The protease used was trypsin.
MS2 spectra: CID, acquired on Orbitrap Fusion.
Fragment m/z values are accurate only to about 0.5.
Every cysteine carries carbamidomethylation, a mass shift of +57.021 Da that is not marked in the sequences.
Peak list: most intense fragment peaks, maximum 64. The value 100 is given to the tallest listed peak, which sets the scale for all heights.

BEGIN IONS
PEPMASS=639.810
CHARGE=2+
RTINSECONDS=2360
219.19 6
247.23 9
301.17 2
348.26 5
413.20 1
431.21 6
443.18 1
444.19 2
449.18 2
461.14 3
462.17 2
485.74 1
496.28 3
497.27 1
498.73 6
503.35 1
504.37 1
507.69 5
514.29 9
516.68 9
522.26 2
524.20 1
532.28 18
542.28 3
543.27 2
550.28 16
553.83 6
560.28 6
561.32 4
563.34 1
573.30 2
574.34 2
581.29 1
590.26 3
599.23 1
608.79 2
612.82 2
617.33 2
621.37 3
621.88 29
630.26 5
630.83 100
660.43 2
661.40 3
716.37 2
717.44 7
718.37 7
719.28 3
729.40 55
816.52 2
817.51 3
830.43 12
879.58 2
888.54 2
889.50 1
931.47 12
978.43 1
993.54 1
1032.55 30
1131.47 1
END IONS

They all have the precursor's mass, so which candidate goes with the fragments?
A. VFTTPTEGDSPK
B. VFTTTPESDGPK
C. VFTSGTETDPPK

Answer: B
b and y ions with a match: 9 for A, 13 for B and 6 for C.

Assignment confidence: high, 99%
Fragment ions:
a2: 219.19
b2: 247.23
y3: 301.17
b3: 348.26
b4-H2O: 431.21
y10^2: 516.68
b5-H2O: 532.28
b5: 550.28
y11^2: 590.26
precursor-H2O^2: 630.83
y7: 729.40
y8: 830.43
y9: 931.47
y10: 1032.55